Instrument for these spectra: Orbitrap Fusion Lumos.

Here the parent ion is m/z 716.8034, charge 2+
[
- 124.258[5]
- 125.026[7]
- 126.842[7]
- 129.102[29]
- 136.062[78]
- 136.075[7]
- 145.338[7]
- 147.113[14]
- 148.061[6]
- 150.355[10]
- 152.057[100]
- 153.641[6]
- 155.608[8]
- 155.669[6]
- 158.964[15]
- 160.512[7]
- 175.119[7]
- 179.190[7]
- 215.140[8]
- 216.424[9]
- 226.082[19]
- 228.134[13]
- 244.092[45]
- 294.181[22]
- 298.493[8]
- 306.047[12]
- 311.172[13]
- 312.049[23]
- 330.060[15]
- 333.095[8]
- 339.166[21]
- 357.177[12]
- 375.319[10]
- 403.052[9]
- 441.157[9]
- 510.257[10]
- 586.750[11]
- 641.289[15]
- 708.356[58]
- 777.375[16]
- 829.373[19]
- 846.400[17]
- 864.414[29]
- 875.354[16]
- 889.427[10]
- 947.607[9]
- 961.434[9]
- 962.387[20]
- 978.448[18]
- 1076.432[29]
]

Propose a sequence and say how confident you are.
ENLNSS(+79.97)PTSEFK
Conf.: 99%

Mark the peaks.
y1-H2O at 129.102, y1 at 147.113, b2-H2O at 226.082, b2 at 244.092, y2 at 294.181, b3-H2O at 339.166, b3 at 357.177, y4 at 510.257, y10-NH3 2+ at 586.750, y6 at 708.356, y7-H3PO4 at 777.375, y8-H3PO4 at 864.414, y7 at 875.354, y8 at 962.387, y9-H3PO4 at 978.448, y9 at 1076.432